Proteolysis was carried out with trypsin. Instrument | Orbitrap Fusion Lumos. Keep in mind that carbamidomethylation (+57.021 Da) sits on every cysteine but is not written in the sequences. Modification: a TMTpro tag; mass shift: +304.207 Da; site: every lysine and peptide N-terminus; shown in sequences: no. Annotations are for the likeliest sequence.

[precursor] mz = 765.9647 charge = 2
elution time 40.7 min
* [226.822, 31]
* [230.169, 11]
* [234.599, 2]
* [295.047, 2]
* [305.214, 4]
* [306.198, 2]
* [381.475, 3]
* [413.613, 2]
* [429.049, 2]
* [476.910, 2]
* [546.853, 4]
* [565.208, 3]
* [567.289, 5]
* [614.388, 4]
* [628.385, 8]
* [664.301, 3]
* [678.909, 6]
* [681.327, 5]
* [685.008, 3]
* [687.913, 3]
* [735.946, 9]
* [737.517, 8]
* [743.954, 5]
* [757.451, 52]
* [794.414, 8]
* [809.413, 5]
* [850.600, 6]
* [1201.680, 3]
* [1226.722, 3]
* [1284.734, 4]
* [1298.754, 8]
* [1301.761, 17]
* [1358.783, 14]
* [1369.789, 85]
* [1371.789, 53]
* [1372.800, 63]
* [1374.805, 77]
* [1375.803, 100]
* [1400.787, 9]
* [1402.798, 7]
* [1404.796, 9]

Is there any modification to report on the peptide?
No modification to report.

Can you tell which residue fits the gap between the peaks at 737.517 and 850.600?
gap=113.083; residue=leucine or isoleucine (L/I); residue mass=113.084

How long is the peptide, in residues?
Its length is 7 residues.

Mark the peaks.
{"cleaved tag": 305.214, "b4²⁺": 546.853, "y4": 567.289, "b5²⁺": 628.385, "y5-NH3": 664.301, "b6²⁺": 678.909, "y5": 681.327, "b1": 737.517, "parent-NH3²⁺": 757.451, "y6": 794.414, "b2": 850.600}

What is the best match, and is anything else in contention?
KINQYTR (near certain)

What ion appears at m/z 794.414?
Peak m/z 794.414 -> y6: the last 6 residues (INQYTR), charge 1+.

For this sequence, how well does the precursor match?
The error is -1.7 ppm, given a calculated m/z of 765.9660.

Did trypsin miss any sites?
1 skipped, after K1.

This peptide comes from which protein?
Protein translocase subunit SecY (secY, Q6MJ32), residues 109 to 115.